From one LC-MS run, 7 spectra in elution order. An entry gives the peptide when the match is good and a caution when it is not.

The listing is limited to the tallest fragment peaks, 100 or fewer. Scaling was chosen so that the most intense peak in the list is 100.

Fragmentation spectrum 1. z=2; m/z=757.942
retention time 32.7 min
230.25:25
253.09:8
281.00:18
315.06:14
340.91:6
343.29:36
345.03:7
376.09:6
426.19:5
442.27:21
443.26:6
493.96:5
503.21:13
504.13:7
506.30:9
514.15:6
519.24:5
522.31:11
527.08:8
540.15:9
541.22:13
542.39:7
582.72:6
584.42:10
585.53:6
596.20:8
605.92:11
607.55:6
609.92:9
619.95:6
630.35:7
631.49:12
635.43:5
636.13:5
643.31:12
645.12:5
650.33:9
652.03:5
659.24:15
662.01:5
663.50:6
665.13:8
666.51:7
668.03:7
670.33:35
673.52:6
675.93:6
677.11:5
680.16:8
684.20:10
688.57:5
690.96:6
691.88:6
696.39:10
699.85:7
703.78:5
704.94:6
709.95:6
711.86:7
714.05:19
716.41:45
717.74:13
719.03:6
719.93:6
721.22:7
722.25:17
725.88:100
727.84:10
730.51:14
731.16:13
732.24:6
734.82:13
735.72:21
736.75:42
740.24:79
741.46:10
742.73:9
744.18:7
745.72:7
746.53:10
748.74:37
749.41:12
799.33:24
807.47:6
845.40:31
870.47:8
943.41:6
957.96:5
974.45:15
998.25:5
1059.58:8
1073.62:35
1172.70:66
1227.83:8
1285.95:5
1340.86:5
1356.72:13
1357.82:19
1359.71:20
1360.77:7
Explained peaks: y5 at 659.24 | y6 at 716.41 | y7 at 845.40 | y8 at 974.45 | y9 at 1073.62 | y10 at 1172.70 | b1 at 343.29 | b2 at 442.27 | b3 at 541.22 | b4 at 670.33 | b5 at 799.33 | b7 at 943.41 | b9 at 1227.83 | b10 at 1340.86 | a1 at 315.06 | prec-H2O++ at 748.74 | b2 isotope at 443.26
Suggested sequence: (+229.16)-IVVEEGSK(+42.01)NIR, 0.99
Modified residues: a TMT 6/10/11-plex tag on the N-terminus and acetylation on K8 | Theoretical neutral mass: 1513.8667 Da | From protein: Pyruvate dehydrogenase protein X component, mitochondrial (PDHX, O00330) | Position in protein: 113-123

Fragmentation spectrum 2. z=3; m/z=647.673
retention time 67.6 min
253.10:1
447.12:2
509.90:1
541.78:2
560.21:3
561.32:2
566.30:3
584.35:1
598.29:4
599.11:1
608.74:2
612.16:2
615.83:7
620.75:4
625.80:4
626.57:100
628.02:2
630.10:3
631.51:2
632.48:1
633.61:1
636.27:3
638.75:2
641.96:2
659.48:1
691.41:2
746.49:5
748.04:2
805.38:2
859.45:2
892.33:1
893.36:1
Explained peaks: y5 at 560.21 | y6 at 746.49 | y10++ at 620.75 | b8++ at 598.29 | prec-H2O+++ at 641.96
Suggested sequence: (+229.16)-RPMSAYM(+15.99)LWLNASR, 0.65; (+229.16)-RPM(+15.99)SAYMLWLNASR, 0.25
The fragments leave the site open.
From protein: FACT complex subunit SSRP1 (SSRP1, Q08945) | Position in protein: 549-562

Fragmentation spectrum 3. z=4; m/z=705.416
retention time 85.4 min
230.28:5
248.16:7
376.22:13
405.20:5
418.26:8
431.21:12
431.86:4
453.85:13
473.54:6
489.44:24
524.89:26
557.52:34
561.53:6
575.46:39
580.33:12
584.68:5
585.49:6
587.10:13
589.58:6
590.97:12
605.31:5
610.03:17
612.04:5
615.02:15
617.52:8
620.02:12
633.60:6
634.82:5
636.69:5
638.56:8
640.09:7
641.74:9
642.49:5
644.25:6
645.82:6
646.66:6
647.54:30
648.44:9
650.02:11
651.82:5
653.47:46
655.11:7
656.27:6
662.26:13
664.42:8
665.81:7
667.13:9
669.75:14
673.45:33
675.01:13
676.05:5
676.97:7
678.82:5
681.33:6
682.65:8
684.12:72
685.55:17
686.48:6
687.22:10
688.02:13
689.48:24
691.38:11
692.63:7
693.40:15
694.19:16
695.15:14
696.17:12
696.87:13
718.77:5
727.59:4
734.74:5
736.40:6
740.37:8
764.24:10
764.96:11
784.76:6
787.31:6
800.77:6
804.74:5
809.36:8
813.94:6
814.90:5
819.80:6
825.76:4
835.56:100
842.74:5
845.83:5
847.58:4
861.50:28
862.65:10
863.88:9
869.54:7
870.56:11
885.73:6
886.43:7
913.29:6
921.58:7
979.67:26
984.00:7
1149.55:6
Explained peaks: y3 at 580.33 | y5 at 764.24 | y6 at 861.50 | y6++ at 431.21 | y7++ at 610.03 | y11+++ at 557.52 | y13++ at 921.58 | y15+++ at 662.26 | b5 at 736.40 | b10 at 1149.55 | b10++ at 575.46 | b15++ at 979.67 | b15+++ at 653.47 | y1 or a2 at 376.22 | b11-H2O++ or y13+++ at 615.02 | y11++ or b6 at 835.56 | y6 isotope at 862.65
Suggested sequence: (+229.16)-SSFANVAAATPAIK(+42.01)K(+229.16)PPSGFK(+229.16), 0.99
Modified residues: a TMT 6/10/11-plex tag on the N-terminus, acetylation on K14, a TMT 6/10/11-plex tag on K15 and a TMT 6/10/11-plex tag on K21 | Theoretical neutral mass: 2817.6361 Da | From protein: Death-inducer obliterator 1 (DIDO1, Q9BTC0) | Position in protein: 571-591

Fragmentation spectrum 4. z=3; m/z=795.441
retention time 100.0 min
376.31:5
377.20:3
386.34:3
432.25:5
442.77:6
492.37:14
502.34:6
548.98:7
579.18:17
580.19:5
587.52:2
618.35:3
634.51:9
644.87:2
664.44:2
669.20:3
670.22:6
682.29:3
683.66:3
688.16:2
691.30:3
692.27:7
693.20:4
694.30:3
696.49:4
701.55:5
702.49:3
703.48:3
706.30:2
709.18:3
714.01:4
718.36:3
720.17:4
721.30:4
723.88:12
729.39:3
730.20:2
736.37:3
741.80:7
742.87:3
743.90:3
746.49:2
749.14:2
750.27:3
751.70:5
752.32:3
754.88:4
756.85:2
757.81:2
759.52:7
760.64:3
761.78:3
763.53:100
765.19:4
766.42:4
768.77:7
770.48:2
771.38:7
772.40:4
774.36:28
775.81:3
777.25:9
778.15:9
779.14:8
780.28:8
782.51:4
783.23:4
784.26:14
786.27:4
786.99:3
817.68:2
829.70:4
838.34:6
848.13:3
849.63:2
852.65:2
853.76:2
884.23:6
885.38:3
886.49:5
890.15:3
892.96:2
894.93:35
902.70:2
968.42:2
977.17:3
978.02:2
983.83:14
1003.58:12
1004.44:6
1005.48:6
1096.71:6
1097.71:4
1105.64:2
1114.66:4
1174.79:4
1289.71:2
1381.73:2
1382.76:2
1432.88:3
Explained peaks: y3 at 432.25 | y4 at 579.18 | y8 at 1003.58 | b5 at 771.38 | b7 at 983.83 | b7++ at 492.37 | b10++ at 634.51 | b11 at 1381.73 | b15-H2O++ or b15-NH3++ at 894.93 | y4 isotope at 580.19 | b5 isotope at 772.40 | y8 isotope at 1004.44 | b11 isotope at 1382.76
Suggested sequence: (+229.16)-AENGK(+42.01)LVINGNPITIFQER, 0.99
Modified residues: a TMT 6/10/11-plex tag on the N-terminus and acetylation on K5 | Theoretical neutral mass: 2383.3062 Da | From protein: Glyceraldehyde-3-phosphate dehydrogenase (GAPDH, P04406) | Position in protein: 62-80

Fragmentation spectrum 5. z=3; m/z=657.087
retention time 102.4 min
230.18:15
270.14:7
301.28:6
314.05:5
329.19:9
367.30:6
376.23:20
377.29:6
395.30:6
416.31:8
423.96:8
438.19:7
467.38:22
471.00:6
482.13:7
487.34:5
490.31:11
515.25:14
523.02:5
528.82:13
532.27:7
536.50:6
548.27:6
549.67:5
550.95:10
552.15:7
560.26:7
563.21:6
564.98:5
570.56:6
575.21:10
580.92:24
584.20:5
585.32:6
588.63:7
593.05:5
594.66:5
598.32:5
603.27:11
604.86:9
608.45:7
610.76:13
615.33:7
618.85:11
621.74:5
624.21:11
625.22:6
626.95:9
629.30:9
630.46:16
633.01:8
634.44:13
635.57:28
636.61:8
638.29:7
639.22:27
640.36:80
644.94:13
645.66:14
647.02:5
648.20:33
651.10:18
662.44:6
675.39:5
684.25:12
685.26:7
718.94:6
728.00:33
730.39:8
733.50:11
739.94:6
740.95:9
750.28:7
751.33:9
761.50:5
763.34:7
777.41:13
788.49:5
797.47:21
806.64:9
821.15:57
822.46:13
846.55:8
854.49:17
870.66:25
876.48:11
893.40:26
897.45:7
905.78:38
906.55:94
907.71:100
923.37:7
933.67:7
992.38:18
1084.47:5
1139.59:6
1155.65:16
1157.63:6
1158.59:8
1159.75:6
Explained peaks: y1 at 376.23 | y2 at 733.50 | y3 at 846.55 | y3++ at 423.96 | y4 at 933.67 | y4++ at 467.38 | y7++ at 580.92 | y9++ at 728.00 | y10++ at 777.41 | y11++ at 821.15 | b1 at 329.19 | b2 at 416.31 | b3 at 515.25 | b4 at 662.44 | b7 at 923.37 | b10++ at 618.85 | b11++ at 797.47 | a1 at 301.28 | a3 at 487.34 | a4 at 634.44 | prec-H2O+++ at 651.10 | y1 isotope at 377.29
Suggested sequence: (+229.16)-VSVFFGGLSIK(+229.16)K(+229.16), 0.99
Modified residues: a TMT 6/10/11-plex tag on the N-terminus, a TMT 6/10/11-plex tag on K11 and a TMT 6/10/11-plex tag on K12 | Theoretical neutral mass: 1968.2381 Da | From protein: ATP-dependent RNA helicase DDX39A (DDX39A, O00148) | Position in protein: 144-155

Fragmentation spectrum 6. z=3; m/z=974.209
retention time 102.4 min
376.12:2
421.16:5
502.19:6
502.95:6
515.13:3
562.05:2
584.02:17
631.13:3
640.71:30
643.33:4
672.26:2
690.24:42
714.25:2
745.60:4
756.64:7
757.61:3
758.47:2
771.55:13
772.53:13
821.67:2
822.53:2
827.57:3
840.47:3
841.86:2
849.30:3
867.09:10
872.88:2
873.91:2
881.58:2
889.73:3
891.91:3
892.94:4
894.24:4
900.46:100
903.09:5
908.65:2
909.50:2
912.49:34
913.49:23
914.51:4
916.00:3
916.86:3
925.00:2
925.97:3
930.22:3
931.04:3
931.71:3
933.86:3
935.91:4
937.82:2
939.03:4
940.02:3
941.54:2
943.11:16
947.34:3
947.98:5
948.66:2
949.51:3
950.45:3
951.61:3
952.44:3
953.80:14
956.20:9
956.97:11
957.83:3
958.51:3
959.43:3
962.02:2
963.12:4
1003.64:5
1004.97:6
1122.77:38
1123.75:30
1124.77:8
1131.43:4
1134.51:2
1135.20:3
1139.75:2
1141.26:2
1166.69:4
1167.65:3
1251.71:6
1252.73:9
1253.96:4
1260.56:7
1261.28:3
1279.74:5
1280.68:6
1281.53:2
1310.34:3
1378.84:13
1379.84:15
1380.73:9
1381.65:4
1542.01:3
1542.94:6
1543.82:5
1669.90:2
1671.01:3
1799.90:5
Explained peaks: y5 at 643.33 | y8 at 912.49 | y10 at 1122.77 | y12 at 1379.84 | y13 at 1542.94 | y14++ at 821.67 | y21++ at 1261.28 | b5 at 840.47 | b6 at 1003.64 | b7 at 1166.69 | b7++ at 584.02 | b8 at 1279.74 | b8++ at 640.71 | b9 at 1378.84 | b10 at 1542.01 | b10++ at 771.55 | b11 at 1669.90 | b12++ at 900.46 | b13++ at 948.66 | b17++ at 1139.75 | b9++ or y12++ at 690.24 | y8 isotope at 913.49 | y10 isotope at 1123.75 | b7 isotope at 1167.65 | y12 isotope at 1380.73 | y13 isotope at 1543.82
Suggested sequence: (+229.16)-K(+42.01)LAQQYYLVYQEPIPTAQLVQR, 0.99
Modified residues: a TMT 6/10/11-plex tag on the N-terminus and acetylation on K1 | Theoretical neutral mass: 2919.6061 Da | From protein: Proteasome subunit alpha type-2 (PSMA2, P25787) | Position in protein: 92-113

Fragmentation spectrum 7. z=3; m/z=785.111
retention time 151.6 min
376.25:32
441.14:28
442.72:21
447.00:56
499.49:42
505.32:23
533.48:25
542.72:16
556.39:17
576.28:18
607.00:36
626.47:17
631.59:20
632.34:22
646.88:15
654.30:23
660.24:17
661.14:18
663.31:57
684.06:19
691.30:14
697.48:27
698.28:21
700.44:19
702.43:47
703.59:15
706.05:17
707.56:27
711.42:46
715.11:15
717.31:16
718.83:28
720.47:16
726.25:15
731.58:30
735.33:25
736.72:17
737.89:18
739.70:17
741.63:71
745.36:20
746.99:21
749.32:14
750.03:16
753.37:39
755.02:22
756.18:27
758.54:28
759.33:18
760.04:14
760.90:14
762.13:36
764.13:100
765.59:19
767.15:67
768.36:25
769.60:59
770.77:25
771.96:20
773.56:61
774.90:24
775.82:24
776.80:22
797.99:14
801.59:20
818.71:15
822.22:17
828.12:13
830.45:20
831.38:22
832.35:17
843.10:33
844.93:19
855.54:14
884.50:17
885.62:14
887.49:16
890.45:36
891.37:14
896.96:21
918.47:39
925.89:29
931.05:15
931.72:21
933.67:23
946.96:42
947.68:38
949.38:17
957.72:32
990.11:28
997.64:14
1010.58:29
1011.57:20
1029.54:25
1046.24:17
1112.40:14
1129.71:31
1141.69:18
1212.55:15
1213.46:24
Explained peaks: y7 at 702.43 | y9 at 830.45 | y12 at 1141.69 | b3 at 556.39 | b6 at 884.50 | b7 at 997.64 | b7++ at 499.49 | b9 at 1212.55 | b9++ at 607.00 | b13++ at 797.99 | b16++ at 890.45 | b17++ at 946.96 | y7 isotope at 703.59
Suggested sequence: (+229.16)-GK(+42.01)VQAELSQPLTAGGAISELL, 0.99
Modified residues: a TMT 6/10/11-plex tag on the N-terminus and acetylation on K2 | Theoretical neutral mass: 2352.3103 Da | From protein: Retinoblastoma-binding protein 5 (RBBP5, Q15291) | Position in protein: 518-538

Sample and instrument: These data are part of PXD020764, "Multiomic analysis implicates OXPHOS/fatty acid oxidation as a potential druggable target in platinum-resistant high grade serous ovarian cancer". Source species: Homo sapiens. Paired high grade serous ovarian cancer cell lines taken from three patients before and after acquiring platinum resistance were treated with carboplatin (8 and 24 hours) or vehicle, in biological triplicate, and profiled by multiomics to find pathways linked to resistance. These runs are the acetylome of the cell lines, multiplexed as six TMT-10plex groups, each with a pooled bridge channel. Conditions of this sample: material: cells; health: high grade serous ovarian cancer; extract: acetyl-lysine peptide enrichment (acetylome); multiplexed conditions: cell line pairs (platinum-sensitive and resistant), carboplatin 8 h, 24 h or vehicle, plus bridge channel. The sample was digested using trypsin. These are CID spectra acquired on Orbitrap Fusion. Fragment m/z values are accurate only to about 0.5.